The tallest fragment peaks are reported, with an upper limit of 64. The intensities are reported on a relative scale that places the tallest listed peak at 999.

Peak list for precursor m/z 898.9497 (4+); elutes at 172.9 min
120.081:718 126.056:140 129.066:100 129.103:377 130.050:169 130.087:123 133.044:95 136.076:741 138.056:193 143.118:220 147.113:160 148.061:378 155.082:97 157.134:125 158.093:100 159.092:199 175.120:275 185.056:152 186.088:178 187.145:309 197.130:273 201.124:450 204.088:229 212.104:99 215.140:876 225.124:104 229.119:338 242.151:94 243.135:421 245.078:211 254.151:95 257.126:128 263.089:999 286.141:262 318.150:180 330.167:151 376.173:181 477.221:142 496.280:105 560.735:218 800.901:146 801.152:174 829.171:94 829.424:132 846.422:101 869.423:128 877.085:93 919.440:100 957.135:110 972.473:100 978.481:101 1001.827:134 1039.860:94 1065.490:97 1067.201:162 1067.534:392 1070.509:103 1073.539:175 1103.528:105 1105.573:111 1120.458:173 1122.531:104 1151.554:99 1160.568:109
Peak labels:
* 148.061 = y1
* 263.089 = y2
* 376.173 = y3
* 477.221 = y4
* 919.440 = y9
* 243.135 = b2
* 1001.827 = b29^3+
* 130.050 = y1-H2O
* 245.078 = y2-H2O
* 225.124 = b2-H2O
* 496.280 = b5-H2O
* 215.140 = a2
* 242.151 = int(GAL)
* 286.141 = int(VEG)
* 330.167 = int(TVE)
* 133.044 = immonium C(cam)
Putative IDs:
* EILGTAQSVGC[Carbamidomethyl]TVEGRPPHDLIDDINSGALTIDE - weak, 60%

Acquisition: Sample: Bombyx mori. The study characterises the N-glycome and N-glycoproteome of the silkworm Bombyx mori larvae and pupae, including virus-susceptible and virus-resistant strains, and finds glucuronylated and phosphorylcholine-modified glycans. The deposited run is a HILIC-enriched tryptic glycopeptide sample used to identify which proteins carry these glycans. Sample details: extract: HILIC glycopeptide enrichment, trypsin in-solution digest. The digest was prepared with trypsin. Fragmentation: HCD; instrument: Q Exactive HF.